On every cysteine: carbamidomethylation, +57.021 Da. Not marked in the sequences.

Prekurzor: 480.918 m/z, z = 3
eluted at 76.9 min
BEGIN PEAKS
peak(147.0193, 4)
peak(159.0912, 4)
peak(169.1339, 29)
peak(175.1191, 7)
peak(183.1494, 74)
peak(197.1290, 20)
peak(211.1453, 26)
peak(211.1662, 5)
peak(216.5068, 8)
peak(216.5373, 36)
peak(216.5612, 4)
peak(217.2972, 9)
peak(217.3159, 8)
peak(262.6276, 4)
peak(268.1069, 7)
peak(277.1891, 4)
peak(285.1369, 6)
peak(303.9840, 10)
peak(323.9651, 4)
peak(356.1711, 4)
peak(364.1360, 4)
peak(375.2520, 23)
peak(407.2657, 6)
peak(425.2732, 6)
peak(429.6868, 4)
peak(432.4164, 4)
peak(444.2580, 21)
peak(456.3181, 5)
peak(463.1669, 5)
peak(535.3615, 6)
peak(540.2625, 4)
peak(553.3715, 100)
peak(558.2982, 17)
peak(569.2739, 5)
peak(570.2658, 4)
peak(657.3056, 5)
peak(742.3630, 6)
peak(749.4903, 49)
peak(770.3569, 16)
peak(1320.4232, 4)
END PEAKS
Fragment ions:
- 159.0912: Imm-W
- 175.1191: y(1)
- 285.1369: b(2)
- 356.1711: b(3)
- 444.2580: y(4)
- 558.2982: y(5)
- 742.3630: a(6)
- 770.3569: b(6)
Rank 1: FHALDWINPTAR [0.90]
Molecular formula: C67H97N19O17 | Monoisotopic mass: 1439.7310 Da | Explained intensity: 14% | Bonds covered: 6 of 11 | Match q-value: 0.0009 | Observed mass: 1439.732 Da | Order not shown by the fragments: F1-H2, L4-W6, P9-A11

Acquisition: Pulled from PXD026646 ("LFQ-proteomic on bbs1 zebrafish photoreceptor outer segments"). The biological material was derived from Danio rerio. Recorded for this sample: material: photoreceptor outer segments (retina); genotype: bbs1 knockout; time: adult, 5 months; extract: sucrose gradient enriched outer segments. Digestion enzyme: trypsin. Which instrument and fragmentation? Q Exactive HF and HCD.